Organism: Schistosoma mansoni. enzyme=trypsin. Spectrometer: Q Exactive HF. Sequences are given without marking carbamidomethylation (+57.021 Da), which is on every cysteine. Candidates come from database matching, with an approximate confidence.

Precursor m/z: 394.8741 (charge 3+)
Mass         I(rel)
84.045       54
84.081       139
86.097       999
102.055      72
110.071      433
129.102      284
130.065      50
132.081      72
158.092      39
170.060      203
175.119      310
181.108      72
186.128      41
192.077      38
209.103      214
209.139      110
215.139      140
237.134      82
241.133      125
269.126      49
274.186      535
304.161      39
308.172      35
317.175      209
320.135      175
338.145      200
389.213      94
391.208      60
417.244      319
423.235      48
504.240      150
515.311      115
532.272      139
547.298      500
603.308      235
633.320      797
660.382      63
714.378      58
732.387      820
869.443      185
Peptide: LEAHVTDLER
Estimated confidence: 0.99
Modifications: none
Error: -3.0 ppm
Bonds covered: 7 of 9
Precursor neutral mass: 1181.600 Da
Order not shown by the fragments: L1-A3
Peaks accounted for: 84.045 imm E-H2O | 86.097 imm L/I | 102.055 imm E | 110.071 imm H | 158.092 y1-NH3 | 175.119 y1 | 181.108 int. AH-CO | 209.103 int. AH | 209.139 int. HV-CO | 215.139 a2 | 237.134 int. HV | 304.161 y2 | 308.172 int. AHV | 320.135 int. EAH-H2O | 338.145 int. EAH | 417.244 y3 | 532.272 y4 | 633.320 y5 | 714.378 y6-H2O | 732.387 y6 | 869.443 y7